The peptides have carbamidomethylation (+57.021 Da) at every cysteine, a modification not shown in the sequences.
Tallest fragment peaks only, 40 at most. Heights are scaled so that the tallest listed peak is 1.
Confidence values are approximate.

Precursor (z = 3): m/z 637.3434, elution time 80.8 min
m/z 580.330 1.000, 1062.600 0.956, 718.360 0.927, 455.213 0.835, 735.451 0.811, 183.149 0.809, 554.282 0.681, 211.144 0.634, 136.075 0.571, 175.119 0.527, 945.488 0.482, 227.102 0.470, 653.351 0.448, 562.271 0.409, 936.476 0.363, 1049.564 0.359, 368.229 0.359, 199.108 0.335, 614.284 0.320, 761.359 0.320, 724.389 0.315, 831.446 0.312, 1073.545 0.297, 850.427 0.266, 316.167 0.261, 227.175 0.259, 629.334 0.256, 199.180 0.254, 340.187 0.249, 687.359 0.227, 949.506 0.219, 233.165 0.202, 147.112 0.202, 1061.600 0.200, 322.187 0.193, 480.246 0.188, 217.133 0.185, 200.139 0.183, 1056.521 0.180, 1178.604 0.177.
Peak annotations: 175.119 (y1 +R); 562.271 (y4 +SHY); 718.360 (y6 +GV); 831.446 (y7 +L); 945.488 (y8 +N); 1073.545 (y9 +Q); 629.334 (y11^2 +AL); 211.144 (b2 +(+26.02)-IA); 340.187 (b3 +E); 455.213 (b4 +D); 554.282 (b5 +V); 653.351 (b6 +V); 724.389 (b7 +A); 1056.521 (y9-17); 183.149 (a2); 136.075 (Imm-Y)
Suggested sequence: (+26.02)-IAEDVVALQNLGVSHYR (confidence 90%)
Error: +1.4 ppm
Intensity explained: 49%
Bond coverage: 12 of 16
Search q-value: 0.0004
Neutral mass: 1909.008 Da

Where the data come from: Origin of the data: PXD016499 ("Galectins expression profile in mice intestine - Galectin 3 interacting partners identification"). The sample was obtained from Mus musculus. The sample: strain: C57BL/6; material: jejunum enterocytes. Enzyme: trypsin. The experiment used HCD for fragmentation.